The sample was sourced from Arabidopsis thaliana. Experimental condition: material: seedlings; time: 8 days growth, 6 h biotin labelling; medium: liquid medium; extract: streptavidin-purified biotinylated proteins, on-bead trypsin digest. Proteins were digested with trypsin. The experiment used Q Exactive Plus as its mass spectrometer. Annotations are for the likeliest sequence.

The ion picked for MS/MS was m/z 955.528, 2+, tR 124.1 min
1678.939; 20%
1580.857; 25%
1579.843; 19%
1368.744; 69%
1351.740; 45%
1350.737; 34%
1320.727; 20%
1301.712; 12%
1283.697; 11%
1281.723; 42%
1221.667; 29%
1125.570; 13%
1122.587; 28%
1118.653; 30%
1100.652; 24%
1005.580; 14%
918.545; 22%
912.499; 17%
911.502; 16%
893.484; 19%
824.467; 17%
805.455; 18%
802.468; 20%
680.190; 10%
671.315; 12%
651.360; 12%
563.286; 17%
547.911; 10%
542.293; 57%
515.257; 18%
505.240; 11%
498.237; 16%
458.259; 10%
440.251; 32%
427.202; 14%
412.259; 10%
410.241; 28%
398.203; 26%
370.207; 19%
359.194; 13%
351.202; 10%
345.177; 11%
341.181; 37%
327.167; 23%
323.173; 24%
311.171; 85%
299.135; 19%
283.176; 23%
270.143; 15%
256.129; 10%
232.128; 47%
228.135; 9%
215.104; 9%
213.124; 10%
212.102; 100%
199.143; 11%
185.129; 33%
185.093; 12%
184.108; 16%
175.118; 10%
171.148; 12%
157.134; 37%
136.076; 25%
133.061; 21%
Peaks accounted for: 133.061 -> y1, 232.128 -> y2, 542.293 -> y5, 185.129 -> b2, 359.194 -> b4, 458.259 -> b5, 805.455 -> b8, 918.545 -> b9, 1005.580 -> b10, 1118.653 -> b11, 1281.723 -> b12, 1368.744 -> b13, 1579.843 -> b15, 1678.939 -> b16, 215.104 -> y2-NH3, 911.502 -> y17-NH3++, 341.181 -> b4-H2O, 440.251 -> b5-H2O, 1100.652 -> b11-H2O, 1350.737 -> b13-H2O, 157.134 -> a2, 171.148 -> VV-CO internal, 184.108 -> PN-CO internal, 185.093 -> SP internal, 199.143 -> VV internal, 212.102 -> PN internal, 299.135 -> SPN internal, 311.171 -> PNV internal, 398.203 -> SPNV internal, 410.241 -> PNVV internal, 136.076 -> imm(Y), 1351.740 -> b13-H2O isotope, 1580.857 -> b15 isotope
Putative peptide: AISSVPIHLSIYSPNVVN
How sure: 0.99
Mods: none
Elemental formula: C87H140N22O26
Monoisotopic mass: 1909.0309 Da
Intensity explained: 68%
Bonds covered: 12 of 17
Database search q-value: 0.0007